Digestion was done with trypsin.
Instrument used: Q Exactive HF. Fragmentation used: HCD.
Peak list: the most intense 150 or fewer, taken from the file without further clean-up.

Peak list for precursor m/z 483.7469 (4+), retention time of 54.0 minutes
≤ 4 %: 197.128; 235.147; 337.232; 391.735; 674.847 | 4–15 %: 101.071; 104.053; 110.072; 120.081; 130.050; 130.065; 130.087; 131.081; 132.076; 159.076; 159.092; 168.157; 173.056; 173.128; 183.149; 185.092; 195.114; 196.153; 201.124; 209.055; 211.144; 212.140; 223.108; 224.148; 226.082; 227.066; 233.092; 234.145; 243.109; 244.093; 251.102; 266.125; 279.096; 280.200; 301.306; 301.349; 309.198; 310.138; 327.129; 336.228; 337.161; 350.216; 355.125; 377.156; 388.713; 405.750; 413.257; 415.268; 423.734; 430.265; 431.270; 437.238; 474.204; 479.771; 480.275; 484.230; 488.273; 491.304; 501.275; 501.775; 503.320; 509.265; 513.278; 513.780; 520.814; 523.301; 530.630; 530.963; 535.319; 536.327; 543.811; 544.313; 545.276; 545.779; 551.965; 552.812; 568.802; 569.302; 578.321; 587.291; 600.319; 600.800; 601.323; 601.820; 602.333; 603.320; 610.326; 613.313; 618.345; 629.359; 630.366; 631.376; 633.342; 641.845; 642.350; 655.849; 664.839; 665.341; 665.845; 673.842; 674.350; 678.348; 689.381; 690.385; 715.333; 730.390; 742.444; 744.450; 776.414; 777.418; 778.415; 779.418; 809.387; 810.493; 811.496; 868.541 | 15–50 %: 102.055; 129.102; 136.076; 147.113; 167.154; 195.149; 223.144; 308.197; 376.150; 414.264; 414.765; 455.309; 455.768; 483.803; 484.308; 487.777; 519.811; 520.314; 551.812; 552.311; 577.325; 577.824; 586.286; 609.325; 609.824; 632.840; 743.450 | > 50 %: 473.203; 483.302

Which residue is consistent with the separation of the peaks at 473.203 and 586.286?
Delta = 113.083; match: leucine or isoleucine (L/I) (residue mass 113.084).

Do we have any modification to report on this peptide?
Yes, the following: oxidation on M10.

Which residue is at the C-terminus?
Residue: lysine (K).

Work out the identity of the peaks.
102.055 imm. E, 104.053 imm. M, 129.102 y1-H2O, 130.087 y1-NH3, 136.076 imm. Y, 147.113 y1, 244.093 int DGA, 251.102 a2, 279.096 b2, 308.197 int PPL, 309.198 int PPL M+1, 310.138 int DPP, 376.150 b3, 377.156 b3 M+1, 405.750 y7-NH3 2+, 414.264 y7 2+, 414.765 y7 2+ M+1, 415.268 y7 2+ M+2, 437.238 int PPLE, 473.203 b4, 474.204 b4 M+1, 487.777 y8 2+, 491.304 y9-CH4SO 2+, 519.811 y10-CH4SO 2+, 520.314 y10-CH4SO 2+ M+1, 520.814 y10-CH4SO 2+ M+2, 523.301 y9 2+, 551.812 y10 2+, 551.965 y15 3+, 552.311 y10 2+ M+1, 552.812 y10 2+ M+2, 577.325 y11-CH4SO 2+, 577.824 y11-CH4SO 2+ M+1, 578.321 y11-CH4SO 2+ M+2, 586.286 b5, 587.291 b5 M+1, 600.319 y11-H2O 2+, 609.325 y11 2+, 609.824 y11 2+ M+1, 610.326 y11 2+ M+2, 641.845 y12-CH4SO 2+, 642.350 y12-CH4SO 2+ M+1, 664.839 y12-H2O 2+, 665.341 y12-H2O 2+ M+1, 665.845 y12-H2O 2+ M+2, 673.842 y12 2+, 674.350 y12 2+ M+1, 674.847 y12 2+ M+2, 715.333 b6, 730.390 y13 2+, 810.493 y7-NH3, 811.496 y7-NH3 M+1

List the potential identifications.
YDPPLEDGAM[Oxidation]PSARLRK
How sure: near certain
Likely interfering peptide: NQWQLSADDLKK, charge 3, m/z 482.58; its peaks: 243.109 b2, 503.320 y4, 618.345 y5, 689.381 y6, 776.414 y7